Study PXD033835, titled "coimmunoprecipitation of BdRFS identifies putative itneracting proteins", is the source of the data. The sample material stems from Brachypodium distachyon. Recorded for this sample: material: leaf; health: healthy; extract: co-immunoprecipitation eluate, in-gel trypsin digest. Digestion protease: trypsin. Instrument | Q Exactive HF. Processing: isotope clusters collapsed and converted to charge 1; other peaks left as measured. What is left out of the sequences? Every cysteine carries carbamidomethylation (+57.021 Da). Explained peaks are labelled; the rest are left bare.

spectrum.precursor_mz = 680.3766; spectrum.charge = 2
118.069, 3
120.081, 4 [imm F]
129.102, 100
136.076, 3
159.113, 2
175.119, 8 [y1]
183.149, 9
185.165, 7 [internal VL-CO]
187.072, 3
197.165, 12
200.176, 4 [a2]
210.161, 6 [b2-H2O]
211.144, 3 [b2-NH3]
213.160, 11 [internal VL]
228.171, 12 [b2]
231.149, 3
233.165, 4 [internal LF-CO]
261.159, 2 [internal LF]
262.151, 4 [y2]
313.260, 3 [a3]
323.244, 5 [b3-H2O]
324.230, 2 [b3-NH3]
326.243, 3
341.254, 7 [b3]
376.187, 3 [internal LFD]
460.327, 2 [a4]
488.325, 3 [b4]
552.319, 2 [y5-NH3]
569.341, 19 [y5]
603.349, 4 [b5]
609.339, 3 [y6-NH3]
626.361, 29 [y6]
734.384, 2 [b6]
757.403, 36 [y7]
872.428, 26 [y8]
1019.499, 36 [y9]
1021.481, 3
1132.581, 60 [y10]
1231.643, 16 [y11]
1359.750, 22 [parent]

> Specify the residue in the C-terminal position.
Arginine, symbol R.

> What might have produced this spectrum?
KVLFDMGPPISR
Certainty: firm, 99%

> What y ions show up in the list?
y1, y2, y5, y6, y7, y8, y9, y10 and y11.